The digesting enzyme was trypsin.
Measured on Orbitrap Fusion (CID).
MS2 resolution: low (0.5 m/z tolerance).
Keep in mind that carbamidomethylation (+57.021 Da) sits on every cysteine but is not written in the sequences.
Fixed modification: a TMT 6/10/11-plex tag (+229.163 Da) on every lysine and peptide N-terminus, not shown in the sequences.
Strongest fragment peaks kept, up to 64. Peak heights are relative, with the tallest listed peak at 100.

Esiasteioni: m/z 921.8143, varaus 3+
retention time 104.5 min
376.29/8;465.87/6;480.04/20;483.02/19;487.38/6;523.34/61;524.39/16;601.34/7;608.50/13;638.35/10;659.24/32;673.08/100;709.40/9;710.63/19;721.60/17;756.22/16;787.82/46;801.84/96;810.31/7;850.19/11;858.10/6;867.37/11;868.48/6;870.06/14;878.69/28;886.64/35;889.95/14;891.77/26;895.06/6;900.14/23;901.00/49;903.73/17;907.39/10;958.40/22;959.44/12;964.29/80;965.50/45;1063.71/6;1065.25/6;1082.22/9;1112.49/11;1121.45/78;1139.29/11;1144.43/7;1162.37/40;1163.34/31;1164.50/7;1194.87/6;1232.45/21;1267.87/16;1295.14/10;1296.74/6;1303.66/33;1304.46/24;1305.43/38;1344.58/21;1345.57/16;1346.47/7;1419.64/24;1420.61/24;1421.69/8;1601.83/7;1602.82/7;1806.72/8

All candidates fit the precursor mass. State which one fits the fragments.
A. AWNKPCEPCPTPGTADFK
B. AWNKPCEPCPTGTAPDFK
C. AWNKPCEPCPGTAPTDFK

Answer: A
Matches among the b and y ions: 31 for A, 29 for B and 28 for C.

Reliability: 0.99
Peak annotations:
y1 +K: 376.29
y2 +F: 523.34
y3 +D: 638.35
y4 +A: 709.40
y5 +T: 810.31
y6 +G: 867.37
y7 +P: 964.29
y7²⁺: 483.02
y8 +T: 1065.25
y9 +P: 1162.37
y11 +PC: 1419.64
y11²⁺: 710.63
y14²⁺ +PCE: 903.73
y15²⁺ +K: 1082.22
y16²⁺ +N: 1139.29
y17²⁺ +W: 1232.45
b2 +AW: 487.38
b3 +N: 601.34
b4 +K: 958.40
b4²⁺: 480.04
b6²⁺ +PC: 608.50
b7 +E: 1344.58
b7²⁺: 673.08
b9 +PC: 1601.83
b9²⁺: 801.84
b11²⁺ +PT: 900.14
b15²⁺: 1063.71
b16²⁺ +D: 1121.45
b17²⁺ +F: 1194.87
y9-H2O: 1144.43
b8²⁺ or y15³⁺: 721.60
b10²⁺ or y6-NH3: 850.19
b11-NH3²⁺ or b11-H2O²⁺: 891.77
b16-NH3²⁺ or b16-H2O²⁺: 1112.49
y2 isotope: 524.39
y6 isotope: 868.48
b4 isotope: 959.44
y9 isotope: 1163.34
b7 isotope: 1345.57
y11 isotope: 1420.61
b9 isotope: 1602.82